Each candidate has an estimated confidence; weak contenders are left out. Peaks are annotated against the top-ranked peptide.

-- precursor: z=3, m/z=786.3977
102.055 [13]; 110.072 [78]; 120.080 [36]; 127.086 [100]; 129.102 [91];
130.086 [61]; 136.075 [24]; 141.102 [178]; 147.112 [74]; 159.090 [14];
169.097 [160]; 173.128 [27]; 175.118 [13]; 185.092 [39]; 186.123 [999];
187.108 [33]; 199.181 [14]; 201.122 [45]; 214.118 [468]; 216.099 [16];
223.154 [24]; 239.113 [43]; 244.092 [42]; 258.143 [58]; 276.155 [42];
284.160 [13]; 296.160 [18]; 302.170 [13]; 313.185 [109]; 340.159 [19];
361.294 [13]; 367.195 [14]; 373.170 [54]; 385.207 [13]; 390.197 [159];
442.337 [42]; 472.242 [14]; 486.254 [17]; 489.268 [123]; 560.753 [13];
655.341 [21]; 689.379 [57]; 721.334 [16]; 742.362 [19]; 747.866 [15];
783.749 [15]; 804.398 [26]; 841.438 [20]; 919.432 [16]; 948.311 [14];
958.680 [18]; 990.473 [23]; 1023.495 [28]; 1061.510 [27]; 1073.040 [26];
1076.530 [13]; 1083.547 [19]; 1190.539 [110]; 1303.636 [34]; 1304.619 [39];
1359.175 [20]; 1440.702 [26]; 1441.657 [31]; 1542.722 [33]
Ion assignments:
| m/z | ion |
|---|---|
| 147.112 | y1 |
| 276.155 | y2 |
| 390.197 | y3 |
| 489.268 | y4 |
| 689.379 | y6 |
| 804.398 | y7 |
| 919.432 | y8 |
| 990.473 | y9 |
| 1061.510 | y10 |
| 1190.539 | y11 |
| 1303.636 | y12 |
| 1440.702 | y13 |
| 214.118 | b2 |
| 313.185 | b3 |
| 129.102 | y1-H2O |
| 130.086 | y1-NH3 |
| 258.143 | y2-H2O |
| 373.170 | y3-NH3 |
| 472.242 | y4-NH3 |
| 296.160 | b3-NH3 |
| 186.123 | a2 |
| 169.097 | internal-VS-H2O |
| 173.128 | internal-SL-CO |
| 187.108 | internal-VS |
| 201.122 | internal-SL |
| 216.099 | internal-NE-CO |
| 239.113 | internal-TH |
| 244.092 | internal-NE |
| 284.160 | internal-SLT-H2O |
| 302.170 | internal-SLT |
| 340.159 | internal-TTH |
| 385.207 | internal-IEAA |
| 102.055 | imm E |
| 110.072 | imm H |
Top candidate: NVVSLTTTTHIEAADDSIVNEK [high, 99%]
PTMs: none; Molecular formula: C99H165N27O39; Calculated monoisotopic mass: 2356.1758 Da; Mass error: -1.9 ppm; Backbone bonds with an ion: 14 of 21; Neutral mass: 2356.171 Da

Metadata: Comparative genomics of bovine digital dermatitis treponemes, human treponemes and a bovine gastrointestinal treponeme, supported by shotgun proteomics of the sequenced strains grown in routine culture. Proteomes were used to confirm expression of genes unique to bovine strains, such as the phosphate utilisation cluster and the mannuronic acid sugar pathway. Sample details: material: cell pellet. Proteins were cut into peptides with trypsin. Spectra were acquired on Q Exactive.